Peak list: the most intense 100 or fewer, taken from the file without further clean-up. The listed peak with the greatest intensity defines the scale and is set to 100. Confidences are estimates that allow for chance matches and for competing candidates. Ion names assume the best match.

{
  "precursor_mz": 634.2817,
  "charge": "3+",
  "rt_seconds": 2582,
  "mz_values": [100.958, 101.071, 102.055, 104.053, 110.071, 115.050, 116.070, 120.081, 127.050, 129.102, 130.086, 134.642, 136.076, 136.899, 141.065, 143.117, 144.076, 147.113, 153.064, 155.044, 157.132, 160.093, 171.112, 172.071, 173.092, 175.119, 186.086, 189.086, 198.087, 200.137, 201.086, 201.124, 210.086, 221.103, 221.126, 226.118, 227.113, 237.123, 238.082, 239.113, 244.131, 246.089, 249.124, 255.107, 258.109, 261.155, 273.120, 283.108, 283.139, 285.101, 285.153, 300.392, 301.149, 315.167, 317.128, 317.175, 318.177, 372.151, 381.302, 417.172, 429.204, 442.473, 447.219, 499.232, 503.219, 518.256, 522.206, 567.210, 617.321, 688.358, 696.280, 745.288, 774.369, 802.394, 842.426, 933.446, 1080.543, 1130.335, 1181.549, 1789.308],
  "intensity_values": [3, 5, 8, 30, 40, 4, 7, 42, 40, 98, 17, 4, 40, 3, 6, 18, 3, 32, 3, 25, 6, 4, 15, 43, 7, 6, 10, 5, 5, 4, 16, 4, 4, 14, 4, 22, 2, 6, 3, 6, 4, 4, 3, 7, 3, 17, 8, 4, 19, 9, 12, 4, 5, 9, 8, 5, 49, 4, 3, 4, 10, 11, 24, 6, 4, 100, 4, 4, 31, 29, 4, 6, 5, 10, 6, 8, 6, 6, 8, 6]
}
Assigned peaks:
* 147.113 = y1 +K
* 261.155 = y2 +N
* 318.177 = y3 +G
* 447.219 = y4 +E
* 518.256 = y5 +A
* 617.321 = y6 +V
* 688.358 = y7 +A
* 802.394 = y8 +N
* 933.446 = y9 +M
* 1181.549 = y11 +TF
* 172.071 = b2 +GN
* 273.120 = b3 +T
* 129.102 = y1-18
* 130.086 = y1-17
* 244.131 = y2-17
* 301.149 = y3-17
* 429.204 = y4-18
* 155.044 = b2-17
* 255.107 = b3-18
* 144.076 = a2
* 143.117 = int AV-28
* 171.112 = int AV
* 173.092 = int AE-28
* 186.086 = int NA
* 201.086 = int AE
* 221.103 = int HT-18
* 221.126 = int TF-28
* 239.113 = int HT
* 246.089 = int MN
* 249.124 = int TF
* 258.109 = int AEG
* 285.101 = int M[Oxidation]H
* 285.153 = int NAV
* 317.128 = int MNA
* 372.151 = int AEGN
* 102.055 = E immonium
* 104.053 = M immonium
* 110.071 = H immonium
* 120.081 = F immonium
* 136.076 = Y immonium
Best hit: GNTYM[Oxidation]HTFMNAVAEGNK - 0.95
Modified residues: oxidation on M5
Error: -0.6 ppm
Backbone bonds with an ion: 12 of 16
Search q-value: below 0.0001
Protein match: Carbamoyltransferase YgeW (HMPREF9195_00459, A0AA87TH88)
Location: 131-147
Measured neutral mass: 1899.823 Da

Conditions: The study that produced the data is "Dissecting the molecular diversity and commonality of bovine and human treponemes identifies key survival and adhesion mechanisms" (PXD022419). Digestion protease: trypsin. Instrument for these spectra: Q Exactive.